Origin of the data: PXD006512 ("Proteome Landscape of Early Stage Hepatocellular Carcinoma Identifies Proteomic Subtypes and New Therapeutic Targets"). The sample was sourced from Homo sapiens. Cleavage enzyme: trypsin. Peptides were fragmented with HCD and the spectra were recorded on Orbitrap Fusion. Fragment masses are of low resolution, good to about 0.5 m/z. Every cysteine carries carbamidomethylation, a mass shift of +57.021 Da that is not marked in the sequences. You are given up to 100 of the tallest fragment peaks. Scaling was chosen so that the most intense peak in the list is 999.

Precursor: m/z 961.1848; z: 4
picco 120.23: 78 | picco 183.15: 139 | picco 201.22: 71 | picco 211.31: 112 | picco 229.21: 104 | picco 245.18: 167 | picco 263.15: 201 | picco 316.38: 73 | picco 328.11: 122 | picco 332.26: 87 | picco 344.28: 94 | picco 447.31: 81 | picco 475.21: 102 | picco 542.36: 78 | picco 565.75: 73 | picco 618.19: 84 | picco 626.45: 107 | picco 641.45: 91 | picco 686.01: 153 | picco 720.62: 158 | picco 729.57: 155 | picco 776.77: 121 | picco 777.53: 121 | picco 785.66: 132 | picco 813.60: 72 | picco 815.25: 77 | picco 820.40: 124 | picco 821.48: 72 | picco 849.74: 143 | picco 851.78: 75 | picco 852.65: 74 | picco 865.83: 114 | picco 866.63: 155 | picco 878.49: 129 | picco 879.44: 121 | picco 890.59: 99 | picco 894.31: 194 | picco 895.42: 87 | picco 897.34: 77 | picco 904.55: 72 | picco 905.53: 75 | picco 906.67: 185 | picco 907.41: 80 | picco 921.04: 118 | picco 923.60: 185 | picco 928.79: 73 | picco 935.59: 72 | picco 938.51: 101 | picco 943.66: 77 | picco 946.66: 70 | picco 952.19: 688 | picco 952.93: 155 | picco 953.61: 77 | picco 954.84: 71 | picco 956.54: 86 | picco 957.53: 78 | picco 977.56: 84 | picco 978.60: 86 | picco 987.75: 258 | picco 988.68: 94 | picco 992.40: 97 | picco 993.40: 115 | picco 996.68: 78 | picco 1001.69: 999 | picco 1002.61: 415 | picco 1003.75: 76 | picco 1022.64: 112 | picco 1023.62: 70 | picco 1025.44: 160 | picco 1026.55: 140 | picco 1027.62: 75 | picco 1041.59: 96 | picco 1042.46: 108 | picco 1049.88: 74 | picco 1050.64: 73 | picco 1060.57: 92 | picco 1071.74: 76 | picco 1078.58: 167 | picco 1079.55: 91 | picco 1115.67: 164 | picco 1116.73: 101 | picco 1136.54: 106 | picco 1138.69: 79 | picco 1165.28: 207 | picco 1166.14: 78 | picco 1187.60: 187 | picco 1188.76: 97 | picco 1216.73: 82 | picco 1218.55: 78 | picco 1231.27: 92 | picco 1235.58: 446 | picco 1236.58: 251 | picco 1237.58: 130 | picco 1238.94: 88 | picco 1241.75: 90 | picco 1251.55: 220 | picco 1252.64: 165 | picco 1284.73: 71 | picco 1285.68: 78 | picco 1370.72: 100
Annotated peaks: 120.23 [imm. F], 332.26 [y3 or b3], 447.31 [y4], 542.36 [a5], 641.45 [b6], 686.01 [b13(2+)], 729.57 [b14(2+)], 865.83 [b16(2+)], 878.49 [y8], 904.55 [b9-H2O], 921.04 [y16(2+)], 923.60 [b17(2+)], 952.19 [b18(2+)], 1001.69 [b19(2+)], 1025.44 [y9], 1049.88 [b20(2+)], 1060.57 [b11-H2O], 1078.58 [b11], 1079.55 [b11 M+1], 1115.67 [b21(2+)], 1136.54 [y20(2+)], 1138.69 [y10], 1218.55 [y11-NH3], 1235.58 [y11], 1238.94 [b23(2+)], 1241.75 [b12], 1370.72 [b13]
Plausible peptides:
1. AFITHAGSHGVYESICN[Deamidated]GVPMVM[Oxidation]MPLFGDQMDNAK | uncertain
2. AFITHAGSHGVYESICN[Deamidated]GVPMVMM[Oxidation]PLFGDQMDNAK | uncertain
3. AFITHAGSHGVYESICN[Deamidated]GVPM[Oxidation]VMMPLFGDQMDNAK | outside chance
The site of the modification is ambiguous.
Measured neutral mass: 3840.710 Da